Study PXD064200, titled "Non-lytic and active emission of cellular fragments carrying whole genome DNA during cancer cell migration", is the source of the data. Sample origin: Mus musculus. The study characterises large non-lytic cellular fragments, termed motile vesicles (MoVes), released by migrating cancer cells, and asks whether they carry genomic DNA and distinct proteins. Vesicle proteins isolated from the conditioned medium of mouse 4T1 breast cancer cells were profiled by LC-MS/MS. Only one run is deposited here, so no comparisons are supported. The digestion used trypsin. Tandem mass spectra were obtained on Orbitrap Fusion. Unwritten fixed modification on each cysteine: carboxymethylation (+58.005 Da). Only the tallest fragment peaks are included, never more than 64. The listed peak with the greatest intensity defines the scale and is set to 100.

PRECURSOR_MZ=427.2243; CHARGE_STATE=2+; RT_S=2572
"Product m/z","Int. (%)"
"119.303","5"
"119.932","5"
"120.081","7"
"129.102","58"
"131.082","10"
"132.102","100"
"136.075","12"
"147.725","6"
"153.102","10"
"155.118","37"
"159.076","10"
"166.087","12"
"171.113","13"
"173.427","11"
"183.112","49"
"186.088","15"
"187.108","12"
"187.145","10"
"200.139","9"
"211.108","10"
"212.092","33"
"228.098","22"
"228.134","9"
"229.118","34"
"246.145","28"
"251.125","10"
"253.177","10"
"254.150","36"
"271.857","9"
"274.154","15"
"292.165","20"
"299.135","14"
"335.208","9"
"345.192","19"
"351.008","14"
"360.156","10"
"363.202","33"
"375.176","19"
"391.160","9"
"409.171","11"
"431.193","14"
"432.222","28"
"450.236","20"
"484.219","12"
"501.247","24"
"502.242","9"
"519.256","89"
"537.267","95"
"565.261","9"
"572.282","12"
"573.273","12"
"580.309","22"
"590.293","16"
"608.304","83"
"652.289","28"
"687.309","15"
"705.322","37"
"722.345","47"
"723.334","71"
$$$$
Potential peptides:
1. KYASSANL - 99%
Mods: none | Calculated monoisotopic mass: 852.4341 Da | Mass error: -0.1 ppm | Share of listed intensity explained: 54% | Bond coverage: 6 of 7 | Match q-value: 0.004 | Protein match: Alpha-1-antiproteinase (SERPINA1, P34955) | Neutral mass: 852.434 Da | Peptide ends: one end was not made by the enzyme | Order not fixed by the main ion series: K1-Y2
Matched peaks:
131.082: AS-CO internal
132.102: y1
136.075: Imm-Y
159.076: AS internal
186.088: AN internal
228.134: y2-H2O
229.118: y2-NH3
246.145: y2
274.154: b2-H2O
292.165: b2
335.208: a3
345.192: b3-H2O
363.202: b3
409.171: YASS internal
432.222: b4-H2O
450.236: b4
519.256: b5-H2O
537.267: b5
580.309: a6
590.293: b6-H2O
608.304: b6
705.322: b7-NH3
722.345: b7